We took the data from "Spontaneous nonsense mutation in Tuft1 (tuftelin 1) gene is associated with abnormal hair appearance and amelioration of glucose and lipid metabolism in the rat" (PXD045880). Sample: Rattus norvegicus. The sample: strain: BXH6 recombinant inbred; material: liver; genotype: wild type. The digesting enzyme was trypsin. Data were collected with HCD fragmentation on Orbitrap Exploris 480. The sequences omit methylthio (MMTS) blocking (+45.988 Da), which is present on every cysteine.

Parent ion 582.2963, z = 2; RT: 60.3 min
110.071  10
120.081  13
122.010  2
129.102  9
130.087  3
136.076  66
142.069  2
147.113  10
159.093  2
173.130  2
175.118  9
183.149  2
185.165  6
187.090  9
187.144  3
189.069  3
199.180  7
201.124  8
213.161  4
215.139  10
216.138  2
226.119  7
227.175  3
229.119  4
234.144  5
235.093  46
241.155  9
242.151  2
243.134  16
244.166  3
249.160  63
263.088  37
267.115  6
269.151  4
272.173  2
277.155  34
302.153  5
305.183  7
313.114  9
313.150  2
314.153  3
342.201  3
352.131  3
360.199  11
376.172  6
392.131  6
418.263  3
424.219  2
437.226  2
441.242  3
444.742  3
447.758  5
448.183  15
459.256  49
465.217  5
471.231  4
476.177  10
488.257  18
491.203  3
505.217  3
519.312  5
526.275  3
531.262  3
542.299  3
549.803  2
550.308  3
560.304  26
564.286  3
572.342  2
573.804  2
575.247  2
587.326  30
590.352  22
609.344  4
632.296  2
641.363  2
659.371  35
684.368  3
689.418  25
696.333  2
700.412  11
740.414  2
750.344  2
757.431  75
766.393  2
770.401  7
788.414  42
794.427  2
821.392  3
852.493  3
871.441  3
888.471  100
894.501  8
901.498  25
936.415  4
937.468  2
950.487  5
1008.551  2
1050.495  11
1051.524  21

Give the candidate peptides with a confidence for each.
- LCIEVTPQSK, probability 99%

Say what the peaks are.
y(1)-H2O = 129.102 | y(1)-NH3 = 130.087 | y(1) = 147.113 | y(2) = 234.144 | a(2) = 235.093 | b(2) = 263.088 | internal PQS = 313.150 | internal IEV = 342.201 | b(3) = 376.172 | internal CIE = 392.131 | y(4)-H2O = 441.242 | y(4) = 459.256 | b(4) = 505.217 | y(5) = 560.304 | y(6)-H2O = 641.363 | y(6) = 659.371 | y(7)-H2O = 770.401 | y(7) = 788.414 | y(8) = 901.498 | y(9) = 1050.495
Likely co-fragmented peptide: LYMGLVQGQR, 2+, precursor 582.82. Ions: y(1) = 175.118 | b(2) = 277.155 | y(3) = 360.199 | b(4) = 465.217 | y(4) = 488.257 | y(5) = 587.326 | y(6) = 700.412 | y(7) = 757.431 | y(8) = 888.471